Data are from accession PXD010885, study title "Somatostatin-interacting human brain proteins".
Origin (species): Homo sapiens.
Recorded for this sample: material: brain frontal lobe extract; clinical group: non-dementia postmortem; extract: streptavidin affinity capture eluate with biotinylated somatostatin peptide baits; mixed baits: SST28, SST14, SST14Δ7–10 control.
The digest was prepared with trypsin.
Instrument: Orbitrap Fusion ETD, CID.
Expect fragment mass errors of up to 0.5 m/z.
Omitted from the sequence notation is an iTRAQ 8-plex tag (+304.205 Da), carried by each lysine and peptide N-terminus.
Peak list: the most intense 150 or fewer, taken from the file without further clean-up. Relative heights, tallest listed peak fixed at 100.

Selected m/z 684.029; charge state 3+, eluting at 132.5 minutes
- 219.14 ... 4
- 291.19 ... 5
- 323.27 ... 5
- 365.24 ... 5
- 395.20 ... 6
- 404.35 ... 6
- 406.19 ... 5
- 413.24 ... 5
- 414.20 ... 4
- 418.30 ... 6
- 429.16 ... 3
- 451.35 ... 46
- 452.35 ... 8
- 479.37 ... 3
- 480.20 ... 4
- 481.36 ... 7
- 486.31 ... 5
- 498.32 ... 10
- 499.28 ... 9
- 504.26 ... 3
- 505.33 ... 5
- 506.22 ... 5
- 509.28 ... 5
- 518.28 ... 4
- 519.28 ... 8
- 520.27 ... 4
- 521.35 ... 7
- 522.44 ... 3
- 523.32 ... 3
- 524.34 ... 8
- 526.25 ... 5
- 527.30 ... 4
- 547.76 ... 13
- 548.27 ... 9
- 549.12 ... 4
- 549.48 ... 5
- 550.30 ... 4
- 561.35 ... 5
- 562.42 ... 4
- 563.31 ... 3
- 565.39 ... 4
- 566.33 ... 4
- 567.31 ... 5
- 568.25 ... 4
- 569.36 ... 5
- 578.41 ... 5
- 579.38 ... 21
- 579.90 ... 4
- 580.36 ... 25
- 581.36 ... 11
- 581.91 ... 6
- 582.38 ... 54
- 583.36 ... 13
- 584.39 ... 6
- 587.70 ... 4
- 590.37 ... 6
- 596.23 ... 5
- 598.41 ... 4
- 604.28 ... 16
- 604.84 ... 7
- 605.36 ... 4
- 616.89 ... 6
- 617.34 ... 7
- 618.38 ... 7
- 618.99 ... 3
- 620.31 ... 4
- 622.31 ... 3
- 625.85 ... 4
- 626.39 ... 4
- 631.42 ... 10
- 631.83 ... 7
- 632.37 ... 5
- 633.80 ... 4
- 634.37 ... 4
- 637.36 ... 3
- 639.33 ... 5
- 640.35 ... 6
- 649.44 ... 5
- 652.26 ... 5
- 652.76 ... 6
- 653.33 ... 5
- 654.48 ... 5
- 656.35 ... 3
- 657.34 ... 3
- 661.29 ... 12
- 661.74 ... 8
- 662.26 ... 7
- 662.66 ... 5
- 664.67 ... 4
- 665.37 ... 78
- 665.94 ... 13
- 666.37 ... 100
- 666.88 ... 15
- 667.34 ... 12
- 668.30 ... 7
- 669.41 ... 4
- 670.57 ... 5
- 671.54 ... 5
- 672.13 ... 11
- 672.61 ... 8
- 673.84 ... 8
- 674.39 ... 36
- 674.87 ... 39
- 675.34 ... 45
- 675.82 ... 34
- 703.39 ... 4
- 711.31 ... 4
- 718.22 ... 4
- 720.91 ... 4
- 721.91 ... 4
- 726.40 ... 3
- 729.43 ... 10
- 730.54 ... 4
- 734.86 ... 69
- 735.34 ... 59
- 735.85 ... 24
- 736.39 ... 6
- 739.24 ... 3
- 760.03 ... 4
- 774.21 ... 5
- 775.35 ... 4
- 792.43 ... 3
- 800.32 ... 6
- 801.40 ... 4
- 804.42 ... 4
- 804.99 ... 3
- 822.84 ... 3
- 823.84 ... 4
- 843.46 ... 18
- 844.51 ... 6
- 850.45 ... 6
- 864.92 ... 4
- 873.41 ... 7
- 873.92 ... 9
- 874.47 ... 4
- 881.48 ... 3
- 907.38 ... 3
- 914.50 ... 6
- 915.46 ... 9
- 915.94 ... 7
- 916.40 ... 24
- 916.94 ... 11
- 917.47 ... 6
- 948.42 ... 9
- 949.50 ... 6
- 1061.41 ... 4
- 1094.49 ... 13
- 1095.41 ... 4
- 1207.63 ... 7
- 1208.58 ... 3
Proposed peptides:
1. VDALM(ox)DEINFMK: 0.99
Modified residues: oxidation on M5; Intensity explained: 31%; Source protein: Keratin, type II cytoskeletal 5 (KRT5, P13647); Position in protein: 293-304
What each peak is: 451.35: y1, 582.38: y2, 729.43: y3, 843.46: y4, 674.39: y8 2+, 404.35: b1, 519.28: b2, 590.37: b3, 703.39: b4, 850.45: b5, 1094.49: b7, 547.76: b7 2+, 1207.63: b8, 604.28: b8 2+, 661.29: b9 2+, 734.86: b10 2+, 665.37: y8-H2O 2+, 452.35: y1 isotope, 520.27: b2 isotope, 583.36: y2 isotope, 730.54: y3 isotope, 844.51: y4 isotope, 1095.41: b7 isotope, 1208.58: b8 isotope